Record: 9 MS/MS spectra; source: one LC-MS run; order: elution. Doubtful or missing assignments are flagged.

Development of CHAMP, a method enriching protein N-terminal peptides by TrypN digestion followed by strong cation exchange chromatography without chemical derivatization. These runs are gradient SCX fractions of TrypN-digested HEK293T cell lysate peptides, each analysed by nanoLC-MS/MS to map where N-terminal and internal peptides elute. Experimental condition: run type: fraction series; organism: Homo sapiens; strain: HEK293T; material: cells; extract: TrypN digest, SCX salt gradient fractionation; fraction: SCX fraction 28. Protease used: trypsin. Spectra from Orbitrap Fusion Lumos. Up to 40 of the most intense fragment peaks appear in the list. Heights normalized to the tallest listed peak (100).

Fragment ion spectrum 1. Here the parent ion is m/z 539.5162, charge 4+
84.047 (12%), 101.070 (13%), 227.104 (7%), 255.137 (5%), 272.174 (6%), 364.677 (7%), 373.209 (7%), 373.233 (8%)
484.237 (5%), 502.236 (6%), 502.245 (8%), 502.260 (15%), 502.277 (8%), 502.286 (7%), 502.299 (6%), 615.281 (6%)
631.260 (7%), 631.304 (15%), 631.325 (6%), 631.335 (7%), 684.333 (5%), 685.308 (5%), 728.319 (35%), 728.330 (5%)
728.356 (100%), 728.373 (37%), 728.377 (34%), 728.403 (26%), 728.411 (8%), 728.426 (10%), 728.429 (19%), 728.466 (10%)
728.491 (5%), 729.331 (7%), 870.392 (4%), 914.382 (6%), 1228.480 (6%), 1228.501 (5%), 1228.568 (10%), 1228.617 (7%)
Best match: VSQGSKDPAEGDGAQPEETPR (90%)
Precursor neutral mass: 2154.036 Da
Interpreted peaks:
84.047 (12%) Imm-E-H2O, 101.070 (13%) Imm-Q, 227.104 (7%) none, 255.137 (5%) y2-NH3, 272.174 (6%) y2, 364.677 (7%) y6 2+, 373.209 (7%) y3, 373.233 (8%) none
484.237 (5%) y4-H2O, 502.236 (6%) none, 502.245 (8%) none, 502.260 (15%) y4, 502.277 (8%) none, 502.286 (7%) none, 502.299 (6%) none, 615.281 (6%) none
631.260 (7%) none, 631.304 (15%) y5, 631.325 (6%) none, 631.335 (7%) none, 684.333 (5%) b7-H2O, 685.308 (5%) b7-NH3, 728.319 (35%) none, 728.330 (5%) none
728.356 (100%) y6, 728.373 (37%) none, 728.377 (34%) none, 728.403 (26%) none, 728.411 (8%) none, 728.426 (10%) none, 728.429 (19%) none, 728.466 (10%) none
728.491 (5%) none, 729.331 (7%) none, 870.392 (4%) none, 914.382 (6%) none, 1228.480 (6%) none, 1228.501 (5%) none, 1228.568 (10%) b13, 1228.617 (7%) none

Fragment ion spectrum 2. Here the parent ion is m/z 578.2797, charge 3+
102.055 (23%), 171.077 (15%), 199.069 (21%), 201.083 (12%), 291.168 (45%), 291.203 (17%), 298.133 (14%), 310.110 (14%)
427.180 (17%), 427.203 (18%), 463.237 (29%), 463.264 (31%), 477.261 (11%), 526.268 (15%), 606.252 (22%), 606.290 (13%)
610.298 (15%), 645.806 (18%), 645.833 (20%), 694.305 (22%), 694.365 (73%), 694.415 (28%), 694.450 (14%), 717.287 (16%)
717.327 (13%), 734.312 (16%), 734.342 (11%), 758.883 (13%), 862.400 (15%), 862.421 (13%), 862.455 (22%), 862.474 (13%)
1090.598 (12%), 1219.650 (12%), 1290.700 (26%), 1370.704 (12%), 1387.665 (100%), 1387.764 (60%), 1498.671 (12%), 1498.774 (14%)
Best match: ESEPAEEVKQEADSGK (99%)
Precursor neutral mass: 1731.817 Da
Interpreted peaks:
102.055 (23%) a1, 171.077 (15%) none, 199.069 (21%) b2-H2O, 201.083 (12%) none, 291.168 (45%) y3, 291.203 (17%) none, 298.133 (14%) none, 310.110 (14%) none
427.180 (17%) internal EPAE, 427.203 (18%) none, 463.237 (29%) y13 3+, 463.264 (31%) none, 477.261 (11%) none, 526.268 (15%) none, 606.252 (22%) none, 606.290 (13%) y6
610.298 (15%) y11 2+, 645.806 (18%) y12 2+, 645.833 (20%) none, 694.305 (22%) none, 694.365 (73%) y13 2+, 694.415 (28%) none, 694.450 (14%) none, 717.287 (16%) y7-NH3
717.327 (13%) none, 734.312 (16%) none, 734.342 (11%) y7, 758.883 (13%) y14 2+, 862.400 (15%) none, 862.421 (13%) y8, 862.455 (22%) none, 862.474 (13%) none
1090.598 (12%) none, 1219.650 (12%) none, 1290.700 (26%) none, 1370.704 (12%) y13-NH3, 1387.665 (100%) y13, 1387.764 (60%) none, 1498.671 (12%) y14-H2O, 1498.774 (14%) none

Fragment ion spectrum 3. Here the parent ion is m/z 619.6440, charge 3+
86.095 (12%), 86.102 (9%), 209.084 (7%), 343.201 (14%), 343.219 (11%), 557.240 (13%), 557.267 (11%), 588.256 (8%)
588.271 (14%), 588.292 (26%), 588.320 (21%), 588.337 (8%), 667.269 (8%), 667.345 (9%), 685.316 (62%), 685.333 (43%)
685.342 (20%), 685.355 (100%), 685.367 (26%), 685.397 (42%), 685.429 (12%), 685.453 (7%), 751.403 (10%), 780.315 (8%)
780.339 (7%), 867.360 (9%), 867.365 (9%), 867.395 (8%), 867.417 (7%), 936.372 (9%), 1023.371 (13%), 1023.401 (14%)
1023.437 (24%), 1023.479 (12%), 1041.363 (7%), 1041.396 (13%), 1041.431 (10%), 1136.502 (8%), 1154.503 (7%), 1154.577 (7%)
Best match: EPSSM[+15.9949]HISSSLPPDTQK (60%)
Precursor neutral mass: 1855.910 Da
Interpreted peaks:
86.095 (12%) Imm-L/I, 86.102 (9%) none, 209.084 (7%) b2-H2O, 343.201 (14%) none, 343.219 (11%) none, 557.240 (13%) none, 557.267 (11%) none, 588.256 (8%) none
588.271 (14%) none, 588.292 (26%) y5, 588.320 (21%) none, 588.337 (8%) none, 667.269 (8%) b6-H2O, 667.345 (9%) y6-H2O, 685.316 (62%) none, 685.333 (43%) none
685.342 (20%) none, 685.355 (100%) y6, 685.367 (26%) none, 685.397 (42%) none, 685.429 (12%) none, 685.453 (7%) none, 751.403 (10%) none, 780.315 (8%) none
780.339 (7%) b7-H2O, 867.360 (9%) none, 867.365 (9%) b8-H2O, 867.395 (8%) none, 867.417 (7%) none, 936.372 (9%) none, 1023.371 (13%) none, 1023.401 (14%) none
1023.437 (24%) none, 1023.479 (12%) none, 1041.363 (7%) none, 1041.396 (13%) none, 1041.431 (10%) b10-H2O, 1136.502 (8%) none, 1154.503 (7%) b11-H2O, 1154.577 (7%) y11-H2O

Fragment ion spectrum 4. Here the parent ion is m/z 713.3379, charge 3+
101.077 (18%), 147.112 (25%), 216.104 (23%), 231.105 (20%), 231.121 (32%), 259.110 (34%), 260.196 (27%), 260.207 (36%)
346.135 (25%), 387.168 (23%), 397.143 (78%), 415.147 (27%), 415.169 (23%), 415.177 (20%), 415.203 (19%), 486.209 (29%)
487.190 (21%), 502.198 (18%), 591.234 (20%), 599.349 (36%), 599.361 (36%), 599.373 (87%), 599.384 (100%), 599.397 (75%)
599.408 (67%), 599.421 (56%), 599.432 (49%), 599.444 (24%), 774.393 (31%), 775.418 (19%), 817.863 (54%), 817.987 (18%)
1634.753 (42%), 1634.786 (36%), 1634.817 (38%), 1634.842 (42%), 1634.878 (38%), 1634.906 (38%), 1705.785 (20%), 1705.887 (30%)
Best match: [-17.0265]-QFSSASSQQGQEEKEEDLK (90%)
Precursor neutral mass: 2136.992 Da
Interpreted peaks:
101.077 (18%) none, 147.112 (25%) y1, 216.104 (23%) none, 231.105 (20%) a2, 231.121 (32%) none, 259.110 (34%) b2, 260.196 (27%) y2, 260.207 (36%) none
346.135 (25%) b3, 387.168 (23%) none, 397.143 (78%) none, 415.147 (27%) none, 415.169 (23%) b4-H2O, 415.177 (20%) none, 415.203 (19%) none, 486.209 (29%) b5-H2O
487.190 (21%) b5-NH3, 502.198 (18%) none, 591.234 (20%) b6, 599.349 (36%) none, 599.361 (36%) none, 599.373 (87%) none, 599.384 (100%) none, 599.397 (75%) none
599.408 (67%) none, 599.421 (56%) none, 599.432 (49%) none, 599.444 (24%) none, 774.393 (31%) y13 2+, 775.418 (19%) none, 817.863 (54%) b15 2+, 817.987 (18%) none
1634.753 (42%) b15, 1634.786 (36%) none, 1634.817 (38%) none, 1634.842 (42%) none, 1634.878 (38%) none, 1634.906 (38%) none, 1705.785 (20%) y15, 1705.887 (30%) none

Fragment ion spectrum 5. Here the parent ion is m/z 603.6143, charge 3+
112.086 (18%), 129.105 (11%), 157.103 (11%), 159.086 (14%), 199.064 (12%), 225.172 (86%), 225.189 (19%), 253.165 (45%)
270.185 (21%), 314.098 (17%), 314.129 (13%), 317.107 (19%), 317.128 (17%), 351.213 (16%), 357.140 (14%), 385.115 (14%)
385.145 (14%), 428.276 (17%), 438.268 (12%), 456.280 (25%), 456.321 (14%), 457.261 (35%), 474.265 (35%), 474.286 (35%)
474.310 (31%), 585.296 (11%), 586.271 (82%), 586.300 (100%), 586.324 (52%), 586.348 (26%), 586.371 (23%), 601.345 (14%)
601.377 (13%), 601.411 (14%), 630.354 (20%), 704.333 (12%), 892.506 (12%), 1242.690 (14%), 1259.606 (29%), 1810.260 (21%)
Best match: ESDAM[+15.9949]STQDQHVLFGK (60%)
Precursor neutral mass: 1807.821 Da
Interpreted peaks:
112.086 (18%) none, 129.105 (11%) y1-H2O, 157.103 (11%) none, 159.086 (14%) none, 199.064 (12%) b2-H2O, 225.172 (86%) none, 225.189 (19%) none, 253.165 (45%) none
270.185 (21%) none, 314.098 (17%) b3-H2O, 314.129 (13%) none, 317.107 (19%) none, 317.128 (17%) none, 351.213 (16%) y3, 357.140 (14%) none, 385.115 (14%) none
385.145 (14%) b4-H2O, 428.276 (17%) none, 438.268 (12%) none, 456.280 (25%) none, 456.321 (14%) none, 457.261 (35%) none, 474.265 (35%) none, 474.286 (35%) none
474.310 (31%) none, 585.296 (11%) none, 586.271 (82%) none, 586.300 (100%) none, 586.324 (52%) none, 586.348 (26%) none, 586.371 (23%) none, 601.345 (14%) none
601.377 (13%) none, 601.411 (14%) none, 630.354 (20%) none, 704.333 (12%) none, 892.506 (12%) none, 1242.690 (14%) none, 1259.606 (29%) y11, 1810.260 (21%) none

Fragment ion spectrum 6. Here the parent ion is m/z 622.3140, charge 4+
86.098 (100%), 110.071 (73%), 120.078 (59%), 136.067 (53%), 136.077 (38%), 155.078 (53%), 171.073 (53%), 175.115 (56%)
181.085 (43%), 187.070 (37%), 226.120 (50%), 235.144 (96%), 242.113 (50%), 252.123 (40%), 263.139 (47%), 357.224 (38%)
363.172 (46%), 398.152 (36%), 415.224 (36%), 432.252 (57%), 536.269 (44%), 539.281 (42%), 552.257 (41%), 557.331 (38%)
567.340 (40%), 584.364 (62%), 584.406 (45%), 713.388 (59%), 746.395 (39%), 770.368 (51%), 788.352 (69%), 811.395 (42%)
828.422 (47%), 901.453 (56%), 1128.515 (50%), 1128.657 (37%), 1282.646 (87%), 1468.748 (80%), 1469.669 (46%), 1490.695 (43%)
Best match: VYFQSPPGAAGEGPGGADDEGPVRR (90%)
Precursor neutral mass: 2485.227 Da
Interpreted peaks:
86.098 (100%) none, 110.071 (73%) none, 120.078 (59%) Imm-F, 136.067 (53%) none, 136.077 (38%) Imm-Y, 155.078 (53%) none, 171.073 (53%) none, 175.115 (56%) y1
181.085 (43%) none, 187.070 (37%) none, 226.120 (50%) internal PGA, 235.144 (96%) a2, 242.113 (50%) none, 252.123 (40%) none, 263.139 (47%) b2, 357.224 (38%) none
363.172 (46%) internal FQS, 398.152 (36%) none, 415.224 (36%) none, 432.252 (57%) none, 536.269 (44%) y10 2+, 539.281 (42%) none, 552.257 (41%) none, 557.331 (38%) none
567.340 (40%) y5-NH3, 584.364 (62%) y5, 584.406 (45%) none, 713.388 (59%) y6, 746.395 (39%) none, 770.368 (51%) y16 2+, 788.352 (69%) none, 811.395 (42%) y7-NH3
828.422 (47%) y7, 901.453 (56%) none, 1128.515 (50%) y11, 1128.657 (37%) none, 1282.646 (87%) y13, 1468.748 (80%) none, 1469.669 (46%) none, 1490.695 (43%) none

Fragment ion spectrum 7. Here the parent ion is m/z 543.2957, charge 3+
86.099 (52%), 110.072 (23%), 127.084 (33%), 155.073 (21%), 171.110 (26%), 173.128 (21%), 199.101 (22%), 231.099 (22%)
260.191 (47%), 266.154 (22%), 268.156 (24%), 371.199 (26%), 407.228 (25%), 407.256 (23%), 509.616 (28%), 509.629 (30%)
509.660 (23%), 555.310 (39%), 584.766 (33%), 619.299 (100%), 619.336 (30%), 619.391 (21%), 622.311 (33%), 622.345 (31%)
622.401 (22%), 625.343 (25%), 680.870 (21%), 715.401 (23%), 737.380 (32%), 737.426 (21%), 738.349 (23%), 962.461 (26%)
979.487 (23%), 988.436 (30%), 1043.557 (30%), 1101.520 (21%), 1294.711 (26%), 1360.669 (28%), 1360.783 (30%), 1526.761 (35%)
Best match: TPSVSLTSVHPDLM[+15.9949]K (90%)
Precursor neutral mass: 1626.865 Da
Interpreted peaks:
86.099 (52%) Imm-L/I, 110.072 (23%) Imm-H, 127.084 (33%) none, 155.073 (21%) none, 171.110 (26%) a2, 173.128 (21%) none, 199.101 (22%) b2, 231.099 (22%) none
260.191 (47%) none, 266.154 (22%) none, 268.156 (24%) none, 371.199 (26%) none, 407.228 (25%) y3, 407.256 (23%) none, 509.616 (28%) none, 509.629 (30%) none
509.660 (23%) none, 555.310 (39%) y5-CH4SO, 584.766 (33%) none, 619.299 (100%) y5, 619.336 (30%) none, 619.391 (21%) none, 622.311 (33%) y11 2+, 622.345 (31%) none
622.401 (22%) none, 625.343 (25%) none, 680.870 (21%) none, 715.401 (23%) none, 737.380 (32%) none, 737.426 (21%) none, 738.349 (23%) y6-H2O, 962.461 (26%) none
979.487 (23%) none, 988.436 (30%) none, 1043.557 (30%) none, 1101.520 (21%) none, 1294.711 (26%) none, 1360.669 (28%) none, 1360.783 (30%) none, 1526.761 (35%) y14

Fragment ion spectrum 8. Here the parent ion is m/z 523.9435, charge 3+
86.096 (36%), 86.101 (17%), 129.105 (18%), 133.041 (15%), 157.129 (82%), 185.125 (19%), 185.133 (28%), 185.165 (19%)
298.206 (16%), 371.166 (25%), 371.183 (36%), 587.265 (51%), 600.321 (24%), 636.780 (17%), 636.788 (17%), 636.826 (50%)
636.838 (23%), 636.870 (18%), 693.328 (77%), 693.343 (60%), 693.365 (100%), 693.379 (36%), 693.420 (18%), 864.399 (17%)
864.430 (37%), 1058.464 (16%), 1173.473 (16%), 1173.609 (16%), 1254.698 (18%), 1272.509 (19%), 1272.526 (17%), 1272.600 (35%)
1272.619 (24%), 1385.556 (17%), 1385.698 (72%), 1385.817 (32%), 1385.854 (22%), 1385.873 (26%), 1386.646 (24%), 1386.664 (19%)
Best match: C[+57.0215]PLPAADSLM[+15.9949]HLTK (60%)
Precursor neutral mass: 1568.809 Da
Interpreted peaks:
86.096 (36%) Imm-L/I, 86.101 (17%) none, 129.105 (18%) y1-H2O, 133.041 (15%) a1, 157.129 (82%) none, 185.125 (19%) none, 185.133 (28%) none, 185.165 (19%) none
298.206 (16%) none, 371.166 (25%) none, 371.183 (36%) b3, 587.265 (51%) none, 600.321 (24%) y11 2+, 636.780 (17%) none, 636.788 (17%) none, 636.826 (50%) none
636.838 (23%) none, 636.870 (18%) none, 693.328 (77%) none, 693.343 (60%) none, 693.365 (100%) none, 693.379 (36%) none, 693.420 (18%) none, 864.399 (17%) none
864.430 (37%) none, 1058.464 (16%) none, 1173.473 (16%) none, 1173.609 (16%) none, 1254.698 (18%) none, 1272.509 (19%) none, 1272.526 (17%) none, 1272.600 (35%) none
1272.619 (24%) none, 1385.556 (17%) none, 1385.698 (72%) none, 1385.817 (32%) none, 1385.854 (22%) none, 1385.873 (26%) none, 1386.646 (24%) none, 1386.664 (19%) none

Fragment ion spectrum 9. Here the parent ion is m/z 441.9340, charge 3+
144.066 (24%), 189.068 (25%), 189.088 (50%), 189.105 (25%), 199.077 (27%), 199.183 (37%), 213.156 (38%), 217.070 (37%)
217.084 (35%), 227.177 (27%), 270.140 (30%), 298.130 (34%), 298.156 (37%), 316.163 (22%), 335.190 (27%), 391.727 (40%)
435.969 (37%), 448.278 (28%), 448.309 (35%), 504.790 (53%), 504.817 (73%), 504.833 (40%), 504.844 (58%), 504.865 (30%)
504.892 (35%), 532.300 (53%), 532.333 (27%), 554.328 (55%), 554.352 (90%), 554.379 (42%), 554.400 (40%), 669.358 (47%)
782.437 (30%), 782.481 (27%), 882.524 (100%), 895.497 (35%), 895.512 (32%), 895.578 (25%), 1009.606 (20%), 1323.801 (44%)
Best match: DTVLLLHGLSQK (99%)
Precursor neutral mass: 1322.780 Da
Interpreted peaks:
144.066 (24%) none, 189.068 (25%) none, 189.088 (50%) a2, 189.105 (25%) none, 199.077 (27%) b2-H2O, 199.183 (37%) none, 213.156 (38%) none, 217.070 (37%) none
217.084 (35%) b2, 227.177 (27%) none, 270.140 (30%) none, 298.130 (34%) b3-H2O, 298.156 (37%) none, 316.163 (22%) b3, 335.190 (27%) y6 2+, 391.727 (40%) y7 2+
435.969 (37%) none, 448.278 (28%) y8 2+, 448.309 (35%) none, 504.790 (53%) none, 504.817 (73%) y9 2+, 504.833 (40%) none, 504.844 (58%) none, 504.865 (30%) none
504.892 (35%) none, 532.300 (53%) y5, 532.333 (27%) none, 554.328 (55%) none, 554.352 (90%) y10 2+, 554.379 (42%) none, 554.400 (40%) none, 669.358 (47%) y6
782.437 (30%) y7, 782.481 (27%) none, 882.524 (100%) none, 895.497 (35%) none, 895.512 (32%) y8, 895.578 (25%) none, 1009.606 (20%) none, 1323.801 (44%) none